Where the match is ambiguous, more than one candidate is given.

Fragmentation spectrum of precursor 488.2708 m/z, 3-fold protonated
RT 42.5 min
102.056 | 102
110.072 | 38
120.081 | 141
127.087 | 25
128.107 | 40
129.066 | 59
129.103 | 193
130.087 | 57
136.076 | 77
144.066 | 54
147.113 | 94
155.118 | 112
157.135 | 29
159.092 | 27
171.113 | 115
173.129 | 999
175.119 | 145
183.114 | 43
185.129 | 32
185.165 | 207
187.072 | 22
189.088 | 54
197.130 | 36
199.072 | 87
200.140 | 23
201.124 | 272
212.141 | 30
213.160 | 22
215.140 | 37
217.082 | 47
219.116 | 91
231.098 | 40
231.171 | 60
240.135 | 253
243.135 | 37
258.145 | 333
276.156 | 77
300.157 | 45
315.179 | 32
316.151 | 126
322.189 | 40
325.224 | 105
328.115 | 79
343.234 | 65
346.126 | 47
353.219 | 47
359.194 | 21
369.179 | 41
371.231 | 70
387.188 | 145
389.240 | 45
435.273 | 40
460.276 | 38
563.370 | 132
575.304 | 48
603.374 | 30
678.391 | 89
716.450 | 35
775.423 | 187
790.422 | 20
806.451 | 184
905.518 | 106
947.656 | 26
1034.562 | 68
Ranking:
1. IVDTEVQDKIFR [99%]
Mods: none; Elemental formula: C65H107N17O21; Calculated mass: 1461.7827 Da; Error: +5.3 ppm; Explained intensity: 21%; Backbone bonds with an ion: 9 of 11; Stretches of unproven order: I1-V2, D3-T4
Annotation: {"102.056": "Imm-E", "120.081": "Imm-F", "175.119": "y1", "185.165": "a2", "213.160": "b2", "322.189": "y2", "435.273": "y3", "563.370": "y4", "678.391": "y5", "806.451": "y6", "905.518": "y7", "1034.562": "y8"}
Further peaks fit a co-eluting peptide: SLSIDAIEK [z=2] - y1 147.113, b2 201.124, y2 276.156, y3 389.240, y4 460.276, y5 575.304, y7 775.423

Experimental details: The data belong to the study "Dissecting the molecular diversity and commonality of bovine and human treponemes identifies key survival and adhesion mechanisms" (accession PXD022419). The sample: material: cell pellet. Digestion was done with trypsin. Data were collected on Q Exactive.